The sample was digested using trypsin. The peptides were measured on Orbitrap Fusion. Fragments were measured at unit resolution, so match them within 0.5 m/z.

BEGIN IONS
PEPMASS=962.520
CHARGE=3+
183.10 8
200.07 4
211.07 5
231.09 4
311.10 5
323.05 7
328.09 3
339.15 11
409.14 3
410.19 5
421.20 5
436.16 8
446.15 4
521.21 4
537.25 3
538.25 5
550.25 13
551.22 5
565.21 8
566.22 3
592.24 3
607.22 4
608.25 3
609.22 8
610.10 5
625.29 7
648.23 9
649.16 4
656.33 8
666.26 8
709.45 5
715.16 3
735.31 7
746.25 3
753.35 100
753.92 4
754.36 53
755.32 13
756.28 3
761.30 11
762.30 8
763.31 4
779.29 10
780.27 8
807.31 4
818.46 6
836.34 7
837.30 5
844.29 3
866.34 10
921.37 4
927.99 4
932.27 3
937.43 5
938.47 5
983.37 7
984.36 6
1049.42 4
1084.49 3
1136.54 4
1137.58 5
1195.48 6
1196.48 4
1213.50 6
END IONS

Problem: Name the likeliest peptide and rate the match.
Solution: ANHLETIGFTEPTPIQAQAIPPLLEGK
How sure: 99%
Runners-up: none

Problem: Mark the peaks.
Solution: 753.35 y7, 761.30 b7-H2O, 866.34 y8 or b16-H2O++, 779.29 b7, 648.23 b6-H2O, 436.16 b4, 666.26 b6, 656.33 y6, 565.21 b5, 323.05 b3, 983.37 b9, 836.34 b8, 1213.50 b11, 1195.48 b11-H2O, 937.43 y9, 837.30 b8 iso1, 607.22 b11++, 446.15 y4, 1136.54 y11, 649.16 b6-H2O iso1, 1084.49 b10, 566.22 b5 iso1